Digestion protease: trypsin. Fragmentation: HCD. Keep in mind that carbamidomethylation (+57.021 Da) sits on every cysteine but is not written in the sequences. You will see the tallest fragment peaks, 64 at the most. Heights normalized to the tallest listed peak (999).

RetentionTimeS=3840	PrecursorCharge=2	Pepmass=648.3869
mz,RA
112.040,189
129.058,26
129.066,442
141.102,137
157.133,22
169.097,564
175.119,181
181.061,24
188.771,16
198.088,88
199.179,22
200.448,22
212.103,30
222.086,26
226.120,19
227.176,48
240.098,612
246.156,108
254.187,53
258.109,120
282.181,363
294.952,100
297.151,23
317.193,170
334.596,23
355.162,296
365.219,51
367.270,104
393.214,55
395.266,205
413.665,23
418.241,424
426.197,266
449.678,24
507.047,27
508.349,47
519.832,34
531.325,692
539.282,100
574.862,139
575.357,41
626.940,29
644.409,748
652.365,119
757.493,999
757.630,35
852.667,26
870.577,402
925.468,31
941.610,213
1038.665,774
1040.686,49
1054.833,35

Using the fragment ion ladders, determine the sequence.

Taking the precursor at m/z 648.3869 with its charge of 2+, we get a neutral mass of 1294.759 Da.

y ladder from the C-terminus, baseline water + proton = 19.018:
y1 175.119: +156.101 = R
y2 246.156: +71.037 = A
y3 317.193: +71.037 = A
y4 418.241: +101.048 = T
y5 531.325: +113.084 = L/I
y6 644.409: +113.084 = L/I
y7 757.493: +113.084 = L/I
y8 870.577: +113.084 = L/I
y9 941.610: +71.033 = A
y10 1038.665: +97.055 = P
Mass difference, last y ion to MH+: 257.10 = a gap that could be A + W, or C(+57.02) + P, or E + Q

In the b series, reading runs from the N-terminus and begins at a proton (1.007):
b2 258.109: +257.102 = a gap that could be A + W, or C(+57.02) + P, or E + Q
b3 355.162: +97.053 = P
b4 426.197: +71.035 = A
b5 539.282: +113.085 = L/I
b6 652.365: +113.083 = L/I

Together the steps give (257.102 Da)PALLLLTAAR, with each open stretch written as its mass. L is written for L/I.

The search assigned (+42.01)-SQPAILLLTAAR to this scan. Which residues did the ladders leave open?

(+42.01)-SQ accounts for the 257.102 gap (calc. 257.101).
Whole peptide: calculated 1294.761 Da, measured 1294.759.

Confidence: very high, 99%
Assignments: PA-CO internal 141.102 | PA internal 169.097 | y1 175.119 | IL-CO internal 199.179 | QP internal 226.120 | IL internal 227.176 | b2-H2O 240.098 | y2 246.156 | b2 258.109 | PAI internal 282.181 | y3 317.193 | b3 355.162 | PAIL internal 395.266 | y4 418.241 | b4 426.197 | PAILL internal 508.349 | y10^2+ 519.832 | y5 531.325 | b5 539.282 | y11-H2O^2+ 574.862 | y11-NH3^2+ 575.357 | y6 644.409 | b6 652.365 | y7 757.493 | y8 870.577 | y9 941.610 | y10 1038.665